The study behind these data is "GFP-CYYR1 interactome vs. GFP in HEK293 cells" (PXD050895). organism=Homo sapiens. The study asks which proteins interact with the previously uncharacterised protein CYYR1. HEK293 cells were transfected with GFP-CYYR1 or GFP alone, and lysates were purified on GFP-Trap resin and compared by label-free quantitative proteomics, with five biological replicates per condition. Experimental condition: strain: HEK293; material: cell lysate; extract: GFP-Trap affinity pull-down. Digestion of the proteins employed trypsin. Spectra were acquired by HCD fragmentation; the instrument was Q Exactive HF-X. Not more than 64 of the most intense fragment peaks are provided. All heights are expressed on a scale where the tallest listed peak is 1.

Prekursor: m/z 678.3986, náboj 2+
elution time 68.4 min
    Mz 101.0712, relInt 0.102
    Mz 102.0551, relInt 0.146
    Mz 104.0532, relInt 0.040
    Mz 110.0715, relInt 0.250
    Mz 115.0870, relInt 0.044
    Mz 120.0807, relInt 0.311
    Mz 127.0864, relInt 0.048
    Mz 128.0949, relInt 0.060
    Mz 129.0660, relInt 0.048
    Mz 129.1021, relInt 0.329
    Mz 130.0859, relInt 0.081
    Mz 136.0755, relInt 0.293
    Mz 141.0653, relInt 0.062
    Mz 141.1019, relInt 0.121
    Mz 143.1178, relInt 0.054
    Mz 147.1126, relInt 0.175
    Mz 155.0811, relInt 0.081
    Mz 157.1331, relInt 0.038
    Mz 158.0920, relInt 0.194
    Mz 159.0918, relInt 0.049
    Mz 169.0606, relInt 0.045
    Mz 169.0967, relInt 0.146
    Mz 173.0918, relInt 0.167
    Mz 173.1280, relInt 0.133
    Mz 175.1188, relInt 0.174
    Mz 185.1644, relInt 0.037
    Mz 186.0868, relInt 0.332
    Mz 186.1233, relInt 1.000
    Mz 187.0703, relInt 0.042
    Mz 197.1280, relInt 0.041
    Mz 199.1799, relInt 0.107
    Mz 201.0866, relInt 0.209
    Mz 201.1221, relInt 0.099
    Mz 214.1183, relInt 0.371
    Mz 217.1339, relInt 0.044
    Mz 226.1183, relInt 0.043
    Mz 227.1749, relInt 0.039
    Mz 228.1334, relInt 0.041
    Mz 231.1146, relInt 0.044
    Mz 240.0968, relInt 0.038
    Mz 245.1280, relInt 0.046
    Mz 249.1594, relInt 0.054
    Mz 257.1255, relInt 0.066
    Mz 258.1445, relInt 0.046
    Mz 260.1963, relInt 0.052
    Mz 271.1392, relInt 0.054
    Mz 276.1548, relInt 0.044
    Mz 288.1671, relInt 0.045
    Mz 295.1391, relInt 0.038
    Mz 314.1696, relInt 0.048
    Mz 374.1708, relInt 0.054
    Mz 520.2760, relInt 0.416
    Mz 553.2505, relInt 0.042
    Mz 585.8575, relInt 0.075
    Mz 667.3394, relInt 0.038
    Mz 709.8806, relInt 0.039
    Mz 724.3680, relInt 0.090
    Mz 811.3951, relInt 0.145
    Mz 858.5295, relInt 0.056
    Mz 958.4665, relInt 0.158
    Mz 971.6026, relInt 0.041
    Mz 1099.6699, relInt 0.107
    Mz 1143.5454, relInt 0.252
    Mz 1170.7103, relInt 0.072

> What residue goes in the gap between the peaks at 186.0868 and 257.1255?
Observed difference: 71.0387. Matching residue: alanine (A). Residue mass: 71.0371.

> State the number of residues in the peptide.
Length: 13 residues.

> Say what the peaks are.
Imm-E: 102.0551
y1-H2O: 129.1021
y1-NH3: 130.0859
y1: 147.1126
a2: 158.0920
b2-NH3: 169.0606
b2: 186.0868
b3-NH3: 240.0968
b3: 257.1255
y2: 260.1963
y11++: 585.8575
y7: 858.5295
y10: 1099.6699
y11: 1170.7103

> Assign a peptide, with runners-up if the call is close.
NAAGALDLLKELK (confident, 99%)
Probably mixed in: NVGQFSGFPFEK (2+), giving b2 214.1183, b3 271.1392, y2 276.1548, y4 520.2760, y5 667.3394, y6 724.3680, y7 811.3951, y8 958.4665, y10 1143.5454